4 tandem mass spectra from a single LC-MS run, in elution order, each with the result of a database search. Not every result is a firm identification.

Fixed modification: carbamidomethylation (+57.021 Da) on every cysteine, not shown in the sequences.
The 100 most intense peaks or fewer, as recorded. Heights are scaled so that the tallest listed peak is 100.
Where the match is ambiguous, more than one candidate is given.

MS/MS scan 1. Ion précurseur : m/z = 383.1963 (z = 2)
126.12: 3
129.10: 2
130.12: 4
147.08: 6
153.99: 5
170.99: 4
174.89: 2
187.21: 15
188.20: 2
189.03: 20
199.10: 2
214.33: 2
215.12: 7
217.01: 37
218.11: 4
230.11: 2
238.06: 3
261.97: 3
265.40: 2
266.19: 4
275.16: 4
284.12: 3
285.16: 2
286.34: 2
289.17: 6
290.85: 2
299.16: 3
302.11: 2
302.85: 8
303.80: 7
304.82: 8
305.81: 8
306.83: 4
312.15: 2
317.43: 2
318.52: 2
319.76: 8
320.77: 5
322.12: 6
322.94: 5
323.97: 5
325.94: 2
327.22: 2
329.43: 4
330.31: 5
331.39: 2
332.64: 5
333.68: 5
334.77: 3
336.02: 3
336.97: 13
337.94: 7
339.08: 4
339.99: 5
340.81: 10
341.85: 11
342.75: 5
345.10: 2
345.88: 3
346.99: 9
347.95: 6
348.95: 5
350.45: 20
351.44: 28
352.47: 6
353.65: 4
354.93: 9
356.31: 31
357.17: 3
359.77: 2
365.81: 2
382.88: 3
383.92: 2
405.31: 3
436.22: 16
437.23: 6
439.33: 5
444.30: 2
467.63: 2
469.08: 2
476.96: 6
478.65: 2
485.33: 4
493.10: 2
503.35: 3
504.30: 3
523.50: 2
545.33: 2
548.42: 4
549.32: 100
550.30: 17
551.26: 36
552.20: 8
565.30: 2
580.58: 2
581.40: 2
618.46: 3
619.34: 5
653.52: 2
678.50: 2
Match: SEIM(ox)AAK
Probability: 0.75
Other contenders: none close
Interpreted peaks: 147.08 (y1+); 189.03 (a2+); 199.10 (b2-H2O+); 217.01 (b2+); 289.17 (y3+); 312.15 (b3-H2O+); 330.31 (b3+); 436.22 (y4+); 437.23 (y4+ iso1); 549.32 (y5+); 550.30 (y5+ iso1); 619.34 (b6+)

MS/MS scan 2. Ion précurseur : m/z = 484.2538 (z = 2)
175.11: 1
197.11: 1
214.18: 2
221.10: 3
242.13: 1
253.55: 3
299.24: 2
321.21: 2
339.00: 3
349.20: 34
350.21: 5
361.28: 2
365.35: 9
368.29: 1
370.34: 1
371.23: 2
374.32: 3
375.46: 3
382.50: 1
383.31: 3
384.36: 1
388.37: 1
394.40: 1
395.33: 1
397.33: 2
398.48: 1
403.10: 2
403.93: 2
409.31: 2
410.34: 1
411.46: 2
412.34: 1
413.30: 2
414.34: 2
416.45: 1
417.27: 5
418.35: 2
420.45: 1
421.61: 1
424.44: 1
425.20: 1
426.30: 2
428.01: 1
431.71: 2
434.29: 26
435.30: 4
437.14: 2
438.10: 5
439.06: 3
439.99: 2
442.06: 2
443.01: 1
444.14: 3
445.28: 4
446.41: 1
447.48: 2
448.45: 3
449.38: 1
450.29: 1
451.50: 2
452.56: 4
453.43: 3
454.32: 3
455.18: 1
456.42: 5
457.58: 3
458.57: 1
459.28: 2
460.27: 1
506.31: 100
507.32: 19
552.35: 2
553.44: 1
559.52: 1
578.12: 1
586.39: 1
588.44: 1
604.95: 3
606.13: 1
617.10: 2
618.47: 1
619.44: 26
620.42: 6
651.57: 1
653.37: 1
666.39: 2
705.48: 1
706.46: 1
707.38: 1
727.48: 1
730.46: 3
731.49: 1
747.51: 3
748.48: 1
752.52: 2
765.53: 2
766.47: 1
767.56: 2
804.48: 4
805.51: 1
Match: YGQIPYAR
Probability: 0.85
Other contenders: none close
Interpreted peaks: 221.10 (b2+); 349.20 (b3+); 350.21 (b3+ iso1); 365.35 (y6-H2O++); 409.31 (y3+); 434.29 (a4+); 445.28 (b4-NH3+); 446.41 (b4-NH3+ iso1); 506.31 (y4+); 507.32 (y4+ iso1); 619.44 (y5+); 620.42 (y5+ iso1); 730.46 (y6-NH3+); 731.49 (y6-NH3+ iso1); 747.51 (y6+); 748.48 (y6+ iso1); 804.48 (y7+); 805.51 (y7+ iso1)

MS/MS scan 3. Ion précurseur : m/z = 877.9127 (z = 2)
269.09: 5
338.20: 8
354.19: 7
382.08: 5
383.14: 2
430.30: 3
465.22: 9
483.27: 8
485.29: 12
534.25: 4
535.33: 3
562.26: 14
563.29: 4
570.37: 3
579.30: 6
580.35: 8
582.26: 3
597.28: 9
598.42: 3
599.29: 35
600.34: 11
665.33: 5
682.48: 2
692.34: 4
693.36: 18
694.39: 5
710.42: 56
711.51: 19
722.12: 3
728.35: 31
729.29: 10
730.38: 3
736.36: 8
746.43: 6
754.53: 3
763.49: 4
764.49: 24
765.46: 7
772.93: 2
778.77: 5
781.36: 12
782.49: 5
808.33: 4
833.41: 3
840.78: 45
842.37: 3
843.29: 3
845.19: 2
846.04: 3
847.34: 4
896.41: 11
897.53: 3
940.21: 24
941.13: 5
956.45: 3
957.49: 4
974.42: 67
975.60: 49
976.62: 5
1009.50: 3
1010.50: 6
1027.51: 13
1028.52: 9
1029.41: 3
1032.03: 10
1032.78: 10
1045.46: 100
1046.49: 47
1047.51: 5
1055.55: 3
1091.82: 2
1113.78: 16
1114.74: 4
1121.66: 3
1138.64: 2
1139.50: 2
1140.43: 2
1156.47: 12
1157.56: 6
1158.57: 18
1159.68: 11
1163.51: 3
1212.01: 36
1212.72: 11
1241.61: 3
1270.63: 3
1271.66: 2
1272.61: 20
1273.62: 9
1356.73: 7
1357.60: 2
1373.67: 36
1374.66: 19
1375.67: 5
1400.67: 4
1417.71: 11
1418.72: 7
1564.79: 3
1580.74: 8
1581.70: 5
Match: no reliable match

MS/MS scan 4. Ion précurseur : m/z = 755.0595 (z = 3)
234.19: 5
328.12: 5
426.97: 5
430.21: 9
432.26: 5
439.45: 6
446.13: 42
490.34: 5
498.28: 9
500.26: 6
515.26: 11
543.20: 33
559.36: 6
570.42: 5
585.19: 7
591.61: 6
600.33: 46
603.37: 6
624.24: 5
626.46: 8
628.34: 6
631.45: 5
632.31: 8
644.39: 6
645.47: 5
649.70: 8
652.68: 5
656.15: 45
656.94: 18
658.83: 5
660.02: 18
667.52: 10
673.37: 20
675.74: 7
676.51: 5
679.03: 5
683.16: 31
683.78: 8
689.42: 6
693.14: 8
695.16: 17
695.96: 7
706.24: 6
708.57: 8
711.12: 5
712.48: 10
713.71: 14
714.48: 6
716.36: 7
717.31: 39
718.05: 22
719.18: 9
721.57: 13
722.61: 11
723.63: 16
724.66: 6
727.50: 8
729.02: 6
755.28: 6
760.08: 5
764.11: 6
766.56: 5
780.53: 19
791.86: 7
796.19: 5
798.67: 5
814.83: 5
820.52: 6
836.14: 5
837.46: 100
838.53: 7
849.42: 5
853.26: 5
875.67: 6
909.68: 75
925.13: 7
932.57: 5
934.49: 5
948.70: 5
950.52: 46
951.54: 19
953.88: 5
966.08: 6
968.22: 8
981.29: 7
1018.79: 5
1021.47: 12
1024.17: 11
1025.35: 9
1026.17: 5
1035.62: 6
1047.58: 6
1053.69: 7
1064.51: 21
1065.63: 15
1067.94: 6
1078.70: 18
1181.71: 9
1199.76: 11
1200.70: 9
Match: TNLFDFVNIPTSQINIPDSK
Probability: 0.98
Other contenders: none close
Interpreted peaks: 234.19 (y2+); 446.13 (y4+); 559.36 (y5+); 600.33 (y11++); 632.31 (b11++); 673.37 (y6+); 713.71 (y13++); 837.46 (b7+); 838.53 (b7+ iso1); 909.68 (b16++); 934.49 (b8-NH3+); 1064.51 (b9+); 1065.63 (b9+ iso1); 1199.76 (y11+); 1200.70 (y11+ iso1)

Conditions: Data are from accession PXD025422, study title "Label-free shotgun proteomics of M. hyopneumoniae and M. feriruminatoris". The study covers Mesomycoplasma hyopneumoniae 232 and Mycoplasma feriruminatoris. Sample conditions: strain: 232; material: cells; medium: Hayflick medium without glucose with 0.5% sodium pyruvate; time: 48 h growth. Digestion: trypsin. Fragment spectra were generated by CID and measured on LTQ Orbitrap Velos. The fragment scans are low resolution (about ±0.5 m/z).